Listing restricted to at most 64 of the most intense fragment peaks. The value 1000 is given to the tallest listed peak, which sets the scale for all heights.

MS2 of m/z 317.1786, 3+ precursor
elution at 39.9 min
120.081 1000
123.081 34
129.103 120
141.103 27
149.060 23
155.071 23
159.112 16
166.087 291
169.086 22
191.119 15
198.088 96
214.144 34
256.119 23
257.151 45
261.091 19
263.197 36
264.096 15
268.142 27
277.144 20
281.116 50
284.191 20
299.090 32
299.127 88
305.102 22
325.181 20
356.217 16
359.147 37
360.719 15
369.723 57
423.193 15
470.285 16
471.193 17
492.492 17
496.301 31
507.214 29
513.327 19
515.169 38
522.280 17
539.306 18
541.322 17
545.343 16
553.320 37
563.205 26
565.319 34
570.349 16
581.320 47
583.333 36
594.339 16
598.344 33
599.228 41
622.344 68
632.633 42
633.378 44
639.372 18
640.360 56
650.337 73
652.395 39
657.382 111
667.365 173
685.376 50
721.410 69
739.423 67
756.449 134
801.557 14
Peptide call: QRKGAGSVF
Estimated confidence: almost certain, 99%
Modified residues: none
Calculated monoisotopic mass: 948.5141 Da
Mass error: -0.2 ppm
Matched intensity: 48%
From protein: Large ribosomal subunit protein uL2 (RPL8, P62917)
Organism: Homo sapiens
Observed mass: 948.514 Da
Stretches of unproven order: Q1-G4
Identified fragments:
immonium F 120.081
y1 166.087
b2-NH3 268.142
b4 470.285
a5 513.327
b5 541.322
a6 570.349
b6-NH3 581.320
b6 598.344
a7 657.382
b7-H2O 667.365
b7 685.376

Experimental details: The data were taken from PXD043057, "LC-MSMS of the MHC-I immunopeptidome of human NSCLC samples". The sample comes from Homo sapiens. Sample details: material: lung tumor tissue; clinical group: non-small cell lung carcinoma; extract: MHC class I immunoprecipitation (W6/32), eluted peptides. Proteolytic digestion was not part of the sample preparation. The experiment used orbitrap as its mass spectrometer.